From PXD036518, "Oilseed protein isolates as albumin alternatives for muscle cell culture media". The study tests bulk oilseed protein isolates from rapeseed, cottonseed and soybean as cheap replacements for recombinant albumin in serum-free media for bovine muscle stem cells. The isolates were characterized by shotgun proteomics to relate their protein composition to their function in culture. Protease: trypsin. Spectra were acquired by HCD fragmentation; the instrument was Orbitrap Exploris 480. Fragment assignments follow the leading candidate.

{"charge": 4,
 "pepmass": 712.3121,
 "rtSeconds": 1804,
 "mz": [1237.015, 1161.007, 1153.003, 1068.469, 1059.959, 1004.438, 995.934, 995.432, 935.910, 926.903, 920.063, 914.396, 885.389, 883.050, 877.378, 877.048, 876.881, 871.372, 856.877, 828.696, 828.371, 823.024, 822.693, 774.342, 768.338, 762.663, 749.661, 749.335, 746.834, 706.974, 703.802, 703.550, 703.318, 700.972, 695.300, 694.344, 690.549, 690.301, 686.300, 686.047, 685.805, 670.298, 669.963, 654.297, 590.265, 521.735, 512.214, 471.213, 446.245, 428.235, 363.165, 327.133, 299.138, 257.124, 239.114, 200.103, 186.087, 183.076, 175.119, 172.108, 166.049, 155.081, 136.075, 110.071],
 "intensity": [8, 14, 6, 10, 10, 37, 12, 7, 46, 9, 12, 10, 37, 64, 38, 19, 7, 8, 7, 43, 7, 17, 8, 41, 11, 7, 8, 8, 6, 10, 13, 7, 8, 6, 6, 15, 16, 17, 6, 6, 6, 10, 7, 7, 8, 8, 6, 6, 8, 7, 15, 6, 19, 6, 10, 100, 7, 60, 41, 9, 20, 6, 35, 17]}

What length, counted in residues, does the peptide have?
Number of residues: 25.

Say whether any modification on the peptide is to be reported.
Negative.

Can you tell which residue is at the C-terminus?
Arginine, i.e. R.

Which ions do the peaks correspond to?
110.07: H immonium
136.08: Y immonium
172.11: a2
175.12: y1
183.08: b2-NH3
186.09: int(GQ)
200.10: b2
239.11: int(HT)
257.12: int(QQ)
299.14: int(YY-CO)
327.13: int(YY)
363.17: b3
428.24: y3-H2O
446.25: y3
471.21: y8(2+)
512.21: int(QYYG)
521.74: y9(2+)
590.27: y10(2+)
654.30: y11(2+)
669.96: y18(3+)
670.30: y18(3+) iso1
746.83: y13(2+)
762.66: b21(3+)
774.34: y21(3+)
828.37: y14(2+)
828.70: y22(3+)
856.88: y15(2+)
876.88: y16-NH3(2+)
883.05: y23(3+)
885.39: y16(2+)
926.90: y17-H2O(2+)
935.91: y17(2+)
995.43: y18-H2O(2+)
995.93: y18-NH3(2+)
1004.44: y18(2+)
1059.96: y19-NH3(2+)
1068.47: y19(2+)
1161.01: y21(2+)

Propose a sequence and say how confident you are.
AQYYGQQHTGGYGQQHTGGEHDRDR (firm, 99%)

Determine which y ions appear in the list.
y1, y3, y8, y9, y10, y11, y13, y14, y15, y16, y17, y18, y19, y21, y22 and y23.

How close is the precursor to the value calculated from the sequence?
Computed m/z 712.3148, giving -3.8 ppm error.

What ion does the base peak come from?
m/z 200.103 = b2; the first 2 residues (AQ), charge 1+.